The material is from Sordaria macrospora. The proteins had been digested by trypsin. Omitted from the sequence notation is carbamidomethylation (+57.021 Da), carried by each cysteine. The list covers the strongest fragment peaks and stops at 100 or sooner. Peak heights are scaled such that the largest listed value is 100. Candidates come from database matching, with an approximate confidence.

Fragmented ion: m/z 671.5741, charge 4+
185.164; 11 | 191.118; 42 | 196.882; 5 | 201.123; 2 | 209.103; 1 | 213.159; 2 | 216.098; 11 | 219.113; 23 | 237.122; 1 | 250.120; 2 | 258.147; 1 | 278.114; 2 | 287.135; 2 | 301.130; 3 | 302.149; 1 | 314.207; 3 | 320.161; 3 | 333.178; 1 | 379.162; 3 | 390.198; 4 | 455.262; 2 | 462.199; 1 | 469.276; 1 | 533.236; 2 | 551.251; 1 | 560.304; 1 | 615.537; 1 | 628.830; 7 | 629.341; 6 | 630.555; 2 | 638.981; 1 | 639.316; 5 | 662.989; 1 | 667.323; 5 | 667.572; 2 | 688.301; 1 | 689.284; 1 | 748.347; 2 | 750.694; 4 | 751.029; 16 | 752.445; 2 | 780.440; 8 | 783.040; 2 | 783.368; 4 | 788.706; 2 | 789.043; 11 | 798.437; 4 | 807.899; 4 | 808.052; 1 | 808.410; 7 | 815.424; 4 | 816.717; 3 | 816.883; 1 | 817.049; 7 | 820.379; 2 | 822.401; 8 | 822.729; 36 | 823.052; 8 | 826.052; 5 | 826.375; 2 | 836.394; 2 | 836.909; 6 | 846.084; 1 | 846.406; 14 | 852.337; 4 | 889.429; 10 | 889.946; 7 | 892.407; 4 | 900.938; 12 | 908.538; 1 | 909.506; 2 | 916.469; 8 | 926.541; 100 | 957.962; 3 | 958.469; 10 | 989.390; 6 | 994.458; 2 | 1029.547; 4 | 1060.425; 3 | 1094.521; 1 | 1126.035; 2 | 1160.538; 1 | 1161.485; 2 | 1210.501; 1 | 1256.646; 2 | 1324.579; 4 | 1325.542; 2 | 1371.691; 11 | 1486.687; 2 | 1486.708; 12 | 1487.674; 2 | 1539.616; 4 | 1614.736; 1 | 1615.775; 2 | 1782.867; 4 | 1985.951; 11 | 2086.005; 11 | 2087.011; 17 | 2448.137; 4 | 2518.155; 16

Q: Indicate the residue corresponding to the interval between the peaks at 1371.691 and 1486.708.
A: Gap: 115.017 | Match: aspartate (D) | Residue mass: 115.027

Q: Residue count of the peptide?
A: 24 amino acid residues.

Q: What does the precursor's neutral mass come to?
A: It is 2682.267 Da, since (m/z − 1.00728) × 4 gives that value.

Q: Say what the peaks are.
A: [(333.178, "y3"), (390.198, "y4"), (560.304, "y6"), (926.541, "y9"), (1256.646, "y12"), (628.830, "y12^2+"), (1371.691, "y13"), (1486.708, "y14"), (807.899, "y15^2+"), (889.429, "y16^2+"), (957.962, "y17^2+"), (638.981, "y17^3+"), (1985.951, "y18"), (2087.011, "y19"), (750.694, "y20^3+"), (788.706, "y21^3+"), (822.401, "y22^3+"), (846.084, "y23^3+"), (219.113, "b2"), (320.161, "b3"), (846.406, "b23^3+"), (258.147, "y2-H2O"), (908.538, "y9-H2O"), (909.506, "y9-NH3"), (455.262, "y9-NH3^2+"), (2448.137, "y22-NH3"), (2518.155, "y23-H2O"), (302.149, "b3-H2O"), (191.118, "a2"), (667.323, "precursor-NH3^4+"), (209.103, "internal AH"), (216.098, "internal TN"), (250.120, "internal NY-CO"), (278.114, "internal NY"), (287.135, "internal ATN"), (301.130, "internal HY"), (379.162, "internal TNY"), (667.572, "precursor-NH3^4+ iso1")]

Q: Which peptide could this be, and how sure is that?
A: FATNYTAHYKDDTNDPLRGLGGEK, probability 99%